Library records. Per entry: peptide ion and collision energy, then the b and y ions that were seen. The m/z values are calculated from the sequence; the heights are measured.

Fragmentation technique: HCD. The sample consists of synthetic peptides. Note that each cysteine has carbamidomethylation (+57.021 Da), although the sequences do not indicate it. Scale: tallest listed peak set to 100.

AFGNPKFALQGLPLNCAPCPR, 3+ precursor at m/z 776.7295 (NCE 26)
175.119		2 y1
219.113		5 b2
265.131		2 y4++
272.172		3 y2
276.134		2 b3
380.665		1 y6++
390.177		7 b4
432.202		1 y3
437.687		1 y7++
473.761		1 b9++
487.230		1 b5
494.229		1 y8++
529.255		22 y4
537.790		4 b10++
542.755		72 y9++
566.301		20 b11++
599.297		2 y10++
600.292		11 y5
615.325		2 b6
622.843		4 b12++
671.369		2 b13++
691.837		1 y12++
760.323		11 y6
762.393		1 b7
833.430		5 b8
864.948		2 b16++
874.366		26 y7
946.515		7 b9
970.006		2 y17++
987.450		9 y8
1055.538		2 y19++
1074.573		3 b10
1084.503		100 y9
1131.595		19 b11
1197.587		1 y10
1244.679		19 b12
1254.608		3 y11

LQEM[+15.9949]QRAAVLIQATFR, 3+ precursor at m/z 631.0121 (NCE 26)
175.119		4 y1
242.150		16 b2
322.187		2 y2
368.211		3 y6++
423.235		3 y3
437.216		2 b7++
472.735		19 b8++
494.272		19 y4
522.269		33 b9++
578.811		17 b10++
622.331		62 y5
635.353		3 b11++
699.382		4 b12++
735.415		33 y6
760.922		7 y13++
785.424		100 b14++
825.443		59 y14++
848.499		14 y7
889.473		23 y15++
944.462		3 b8
1043.530		10 b9
1156.614		8 b10

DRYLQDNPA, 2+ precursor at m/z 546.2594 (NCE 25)
187.108		95 y2
272.135		2 b2
301.151		4 y3
338.674		1 b5++
396.188		1 b6++
416.178		2 y4
435.199		2 b3
453.209		7 b7++
501.736		3 b8++
544.236		2 y5
548.283		11 b4
657.320		1 y6
676.341		13 b5
791.368		19 b6
820.384		1 y7
905.411		100 b7

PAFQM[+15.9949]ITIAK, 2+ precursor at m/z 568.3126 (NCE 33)
147.113		45 y1
169.097		100 b2
218.150		55 y2
316.166		20 b3
331.234		14 y3
410.733		4 y7++
432.282		20 y4
444.224		14 b4
484.268		13 y8++
519.786		3 y9++
545.366		12 y5
591.260		14 b5
692.401		20 y6
704.344		15 b6
805.391		17 b7
820.460		20 y7
918.475		5 b8
967.528		38 y8
989.512		4 b9
1038.565		24 y9

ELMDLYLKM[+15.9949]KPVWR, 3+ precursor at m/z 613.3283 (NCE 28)
175.119		9 y1
243.134		26 b2
279.163		8 y4++
361.198		3 y2
416.729		4 y6++
480.776		7 y7++
489.201		3 b4
537.318		16 y8++
557.319		49 y4
618.850		33 y9++
675.392		28 y10++
685.414		6 y5
732.905		58 y11++
798.425		100 y12++
832.450		8 y6
854.967		8 y13++

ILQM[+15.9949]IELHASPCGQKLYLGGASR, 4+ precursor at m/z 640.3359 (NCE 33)
175.119		34 y1
227.175		39 b2
355.234		15 b3
390.210		14 y4
447.231		78 y5
469.578		7 y13+++
482.782		21 y9++
502.269		16 b4
560.315		63 y6
567.955		17 y16+++
648.663		12 y18+++
686.358		32 y19+++
703.864		82 y13++
705.349		10 b12++
723.378		100 y7
735.370		51 y20+++
744.396		35 b6
747.380		41 y14++
778.056		31 y21+++
782.899		46 y15++
815.751		18 y22+++
836.462		58 y8
851.428		48 y16++
857.480		15 b7
907.970		29 y17++
964.557		16 y9
972.491		21 y18++
1029.033		20 y19++
1102.551		15 y20++

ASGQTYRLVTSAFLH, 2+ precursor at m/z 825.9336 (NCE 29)
156.077		100 y1
159.076		1 b2
269.161		25 y2
344.156		1 b4
416.229		6 y3
439.230		1 b8++
445.204		1 b5
487.266		3 y4
488.764		2 b9++
539.288		2 b10++
574.298		5 y5
582.804		2 b11++
603.835		1 y10++
608.267		1 b6
618.323		3 b12++
654.359		1 y11++
675.346		5 y6
691.857		2 b13++
746.899		1 y13++
748.399		1 b14++
764.369		2 b7
774.414		1 y7
790.415		1 y14++
877.453		2 b8
887.499		1 y8
976.521		4 b9
1043.600		1 y9
1077.569		3 b10
1164.601		2 b11
1206.663		1 y10
1235.638		11 b12
1307.711		1 y11
1382.706		17 b13
1495.790		27 b14

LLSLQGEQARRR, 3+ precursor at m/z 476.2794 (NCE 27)
175.119		3 y1
227.175		8 b2
279.683		1 y4++
314.207		2 b3
331.220		1 y2
343.712		1 y5++
408.233		1 y6++
427.292		1 b4
436.744		7 y7++
500.773		11 y8++
548.809		1 b10++
555.350		1 b5
557.315		10 y9++
600.831		100 y10++
626.860		1 b11++
657.373		16 y11++
741.414		1 b7

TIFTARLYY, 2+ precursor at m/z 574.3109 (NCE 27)
182.081		11 y1
215.139		27 b2
345.145		3 y2
345.700		1 b6++
362.207		2 b3
402.242		1 b7++
463.255		1 b4
467.245		5 y7++
614.330		2 y4
685.367		9 y5
690.393		3 b6
786.414		21 y6
803.477		5 b7
933.483		100 y7
966.541		8 b8
1046.567		1 y8

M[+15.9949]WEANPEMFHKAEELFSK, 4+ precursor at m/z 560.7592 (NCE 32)
147.113		97 y1
234.145		41 y2
334.122		37 b2
381.213		31 y3
463.165		34 b3
476.261		26 y8++
494.297		17 y4
531.597		100 y13+++
534.202		28 b4
544.790		66 y9++
618.325		49 y10++
623.340		24 y5
648.245		34 b5
683.845		92 y11++
748.366		32 y12++
752.383		21 y6
796.893		52 y13++
823.420		42 y7
951.515		32 y8

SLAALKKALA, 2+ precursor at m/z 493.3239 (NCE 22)
201.123		60 b2
203.139		12 y2
272.160		31 b3
343.198		19 b4
357.747		11 y7++
393.266		100 y8++
402.271		9 y4
448.800		72 b9++
449.808		10 y9++
456.282		12 b5
530.366		23 y5
643.450		22 y6
712.472		7 b7
714.487		39 y7
783.509		15 b8
785.524		58 y8

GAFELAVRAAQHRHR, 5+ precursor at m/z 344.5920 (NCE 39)
129.066		17 b2
156.593		1 y2++
175.119		100 y1
234.643		2 y3++
245.137		2 y5+++
276.134		5 b3
312.178		23 y2
344.529		2 y8+++
367.202		1 y5++
377.552		4 y9+++
401.231		13 y10+++
402.720		3 y6++
438.239		13 y7++
438.925		4 y11+++
468.279		1 y3
481.940		2 y12+++
493.775		1 b10++
557.804		5 b11++
605.338		2 y4
804.434		1 y6

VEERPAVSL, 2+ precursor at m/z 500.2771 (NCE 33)
132.102		55 y1
219.134		98 y2
229.118		22 b2
306.161		2 b5++
318.202		1 y3
341.680		8 b6++
358.161		2 b3
391.214		3 b7++
434.730		3 b8++
486.292		4 y5
514.262		20 b4
611.315		2 b5
642.393		9 y6
682.352		72 b6
771.436		63 y7
781.420		100 b7
868.452		41 b8
900.479		51 y8

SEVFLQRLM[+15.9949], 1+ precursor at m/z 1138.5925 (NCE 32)
217.082		15 b2
316.150		46 b3
463.219		47 b4
576.303		32 b5
704.361		9 b6
823.449		5 y6
860.462		100 b7
922.518		24 y7
973.547		57 b8